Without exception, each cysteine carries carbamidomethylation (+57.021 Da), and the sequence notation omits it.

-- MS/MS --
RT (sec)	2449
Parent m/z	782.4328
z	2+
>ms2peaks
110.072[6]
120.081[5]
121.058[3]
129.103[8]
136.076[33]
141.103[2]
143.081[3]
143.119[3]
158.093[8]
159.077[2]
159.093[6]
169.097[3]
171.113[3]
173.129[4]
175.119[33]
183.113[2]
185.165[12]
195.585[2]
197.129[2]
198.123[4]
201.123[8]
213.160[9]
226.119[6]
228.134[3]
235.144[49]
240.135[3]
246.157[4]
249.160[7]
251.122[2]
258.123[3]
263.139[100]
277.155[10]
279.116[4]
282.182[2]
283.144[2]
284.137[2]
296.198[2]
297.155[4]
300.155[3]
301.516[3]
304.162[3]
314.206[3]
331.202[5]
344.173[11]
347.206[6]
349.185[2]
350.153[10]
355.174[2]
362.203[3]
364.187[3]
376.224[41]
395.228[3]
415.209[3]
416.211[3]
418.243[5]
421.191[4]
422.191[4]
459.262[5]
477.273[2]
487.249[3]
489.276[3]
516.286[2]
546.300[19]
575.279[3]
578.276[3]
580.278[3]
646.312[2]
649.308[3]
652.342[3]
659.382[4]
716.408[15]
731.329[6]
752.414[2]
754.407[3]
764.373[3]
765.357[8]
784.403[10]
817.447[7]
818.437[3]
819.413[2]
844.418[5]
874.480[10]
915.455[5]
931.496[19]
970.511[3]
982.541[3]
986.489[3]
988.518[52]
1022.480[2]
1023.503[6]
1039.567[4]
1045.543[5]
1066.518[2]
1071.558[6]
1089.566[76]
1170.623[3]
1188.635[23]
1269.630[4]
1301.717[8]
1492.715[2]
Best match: VYLVTGGGTGIGAATAR (confidence 99%)
Modifications: none
Error: +6.0 ppm
Share of listed intensity explained: 72%
Observed mass: 1562.851 Da
Peak labels:
| m/z | ion |
|---|---|
| 136.076 | immonium Y |
| 143.081 | int. AA |
| 143.119 | int. GI-CO |
| 158.093 | y1-NH3+ |
| 159.077 | int. TG |
| 171.113 | int. GI |
| 173.129 | int. VT-CO |
| 175.119 | y1+ |
| 183.113 | int. VT-H2O |
| 185.165 | int. LV-CO |
| 201.123 | int. VT |
| 213.160 | int. LV |
| 228.134 | int. GIG |
| 235.144 | a2+ |
| 246.157 | y2+ |
| 249.160 | int. YL-CO |
| 263.139 | b2+ |
| 277.155 | int. YL |
| 296.198 | int. LVT-H2O |
| 314.206 | int. LVT |
| 347.206 | y3+ |
| 376.224 | b3+ |
| 418.243 | y4+ |
| 477.273 | int. YLVT |
| 489.276 | y5+ |
| 546.300 | y6+ |
| 659.382 | y7+ |
| 716.408 | y8+ |
| 817.447 | y9+ |
| 874.480 | y10+ |
| 931.496 | y11+ |
| 970.511 | y12-H2O+ |
| 988.518 | y12+ |
| 1071.558 | y13-H2O+ |
| 1089.566 | y13+ |
| 1170.623 | y14-H2O+ |
| 1188.635 | y14+ |
| 1301.717 | y15+ |

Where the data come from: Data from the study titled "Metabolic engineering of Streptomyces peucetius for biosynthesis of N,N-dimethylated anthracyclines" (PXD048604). The sample derives from Streptomyces peucetius subsp. caesius. The protein sample was treated with trypsin for digestion. Instrument: Q Exactive HF, HCD.